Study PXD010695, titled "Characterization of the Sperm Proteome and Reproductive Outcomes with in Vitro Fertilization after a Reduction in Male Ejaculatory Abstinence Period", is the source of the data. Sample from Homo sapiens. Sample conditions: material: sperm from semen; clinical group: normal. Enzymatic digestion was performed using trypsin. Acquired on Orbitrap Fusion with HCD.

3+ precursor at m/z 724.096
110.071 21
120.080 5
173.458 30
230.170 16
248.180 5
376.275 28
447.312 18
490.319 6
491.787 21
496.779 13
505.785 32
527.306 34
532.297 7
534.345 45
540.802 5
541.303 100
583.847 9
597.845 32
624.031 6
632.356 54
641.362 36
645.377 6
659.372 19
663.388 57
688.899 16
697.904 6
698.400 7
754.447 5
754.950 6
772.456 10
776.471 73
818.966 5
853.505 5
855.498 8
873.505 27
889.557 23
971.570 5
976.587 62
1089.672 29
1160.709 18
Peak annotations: 376.275 y1; 447.312 y2; 534.345 y3; 663.388 y4; 776.471 y5; 889.557 y6; 976.587 y7; 1089.672 y8; 1160.709 y9; 659.372 b3; 772.456 b4; 873.505 b5; 505.785 b6^2; 541.303 b7^2; 597.845 b8^2; 641.362 b9^2; 697.904 b10^2; 754.447 b11^2; 818.966 b12^2; 645.377 y4-H2O; 855.498 b5-H2O; 496.779 b6-H2O^2; 532.297 b7-H2O^2; 632.356 b9-H2O^2; 688.899 b10-H2O^2; 110.071 imm(H); 230.170 whole tag; 698.400 b10^2 M+1; 754.950 b11^2 M+1
Putative peptide: WK[TMT6plex]DLTHAISILESAK[TMT6plex], probability 80%; K[TMT6plex]WDLTHAISILESAK[TMT6plex], probability 15%